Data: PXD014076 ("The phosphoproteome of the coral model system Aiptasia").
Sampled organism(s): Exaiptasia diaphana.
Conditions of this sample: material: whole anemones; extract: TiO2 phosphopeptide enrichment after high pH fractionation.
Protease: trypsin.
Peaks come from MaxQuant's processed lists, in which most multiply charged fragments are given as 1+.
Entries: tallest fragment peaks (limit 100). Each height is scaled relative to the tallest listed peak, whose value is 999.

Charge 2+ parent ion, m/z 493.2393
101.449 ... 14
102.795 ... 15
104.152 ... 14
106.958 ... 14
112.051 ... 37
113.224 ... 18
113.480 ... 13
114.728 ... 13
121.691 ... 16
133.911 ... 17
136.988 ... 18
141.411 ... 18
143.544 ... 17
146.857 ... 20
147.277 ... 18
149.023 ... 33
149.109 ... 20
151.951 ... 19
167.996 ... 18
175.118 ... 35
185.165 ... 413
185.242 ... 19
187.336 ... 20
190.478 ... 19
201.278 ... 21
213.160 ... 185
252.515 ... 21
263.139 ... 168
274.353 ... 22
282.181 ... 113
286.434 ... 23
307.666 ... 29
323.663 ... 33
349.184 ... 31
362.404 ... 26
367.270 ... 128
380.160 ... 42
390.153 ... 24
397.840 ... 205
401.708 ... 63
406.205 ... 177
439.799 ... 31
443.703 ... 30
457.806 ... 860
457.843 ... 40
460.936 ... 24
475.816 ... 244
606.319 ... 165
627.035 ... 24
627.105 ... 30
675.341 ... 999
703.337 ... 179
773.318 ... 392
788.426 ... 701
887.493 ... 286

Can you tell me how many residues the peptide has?
It contains 9 residues.

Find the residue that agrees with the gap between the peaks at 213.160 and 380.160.
The interval measures 167.000 and matches serine (S) with phosphorylation, residue mass 166.998.

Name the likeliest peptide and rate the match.
VLS(ph)LSGSSR 99%

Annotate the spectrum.
* 175.12 = y1
* 185.17 = a2
* 213.16 = b2
* 282.18 = b3-H3PO4
* 349.18 = y3
* 380.16 = b3
* 406.21 = y4
* 443.70 = y8^2
* 606.32 = y6
* 675.34 = y7-H3PO4
* 773.32 = y7
* 788.43 = y8-H3PO4

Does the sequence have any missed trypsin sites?
None.

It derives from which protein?
G-protein coupled receptors family 1 profile domain-containing protein (A0A913XV11), residues 339 to 347.